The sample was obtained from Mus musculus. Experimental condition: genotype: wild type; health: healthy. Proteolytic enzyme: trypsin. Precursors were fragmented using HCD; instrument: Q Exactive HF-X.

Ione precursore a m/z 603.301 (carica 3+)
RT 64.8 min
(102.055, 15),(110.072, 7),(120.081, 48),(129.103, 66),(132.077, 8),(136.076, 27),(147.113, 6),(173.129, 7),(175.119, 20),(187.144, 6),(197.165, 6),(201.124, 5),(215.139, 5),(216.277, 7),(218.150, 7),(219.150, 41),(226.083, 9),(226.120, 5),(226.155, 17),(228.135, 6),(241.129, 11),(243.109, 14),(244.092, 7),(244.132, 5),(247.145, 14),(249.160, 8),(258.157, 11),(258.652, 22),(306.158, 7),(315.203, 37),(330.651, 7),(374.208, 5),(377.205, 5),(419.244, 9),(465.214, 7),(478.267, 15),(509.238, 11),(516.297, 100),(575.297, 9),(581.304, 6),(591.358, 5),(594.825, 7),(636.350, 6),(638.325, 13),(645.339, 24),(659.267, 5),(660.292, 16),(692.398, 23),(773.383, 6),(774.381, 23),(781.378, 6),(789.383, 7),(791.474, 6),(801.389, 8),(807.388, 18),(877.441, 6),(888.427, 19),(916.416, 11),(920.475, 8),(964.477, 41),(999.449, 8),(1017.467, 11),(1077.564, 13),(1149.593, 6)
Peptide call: FVDKSTELNEEPLMR
Confidence: 99%
Chemical formula: C78H126N20O27S | Share of listed intensity explained: 41% | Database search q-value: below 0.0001 | Protein match: Collagen alpha-3(VI) chain (Col6a3, E9PWQ3) | Position in protein: 2794-2808 | Species: Mus musculus | Order not fixed by the main ion series: F1-V2, D3-E7
Fragment matches:
  102.055 imm. E
  120.081 imm. F
  175.119 y1
  219.150 a2
  247.145 b2
  258.652 y4²⁺
  306.158 y2
  419.244 y3
  516.297 y4
  645.339 y5
  774.381 y6
  781.378 y13²⁺
  789.383 b7-H2O
  807.388 b7
  888.427 y7
  920.475 b8
Probably mixed in: TRPPEGYDTVTLYPKA (3+, m/z 603.31): y2 218.150, b2 258.157, y3 315.203, y4 478.267, b5 581.304, b6 638.325, y6 692.398, b7 801.389, b8 916.416, b9 1017.467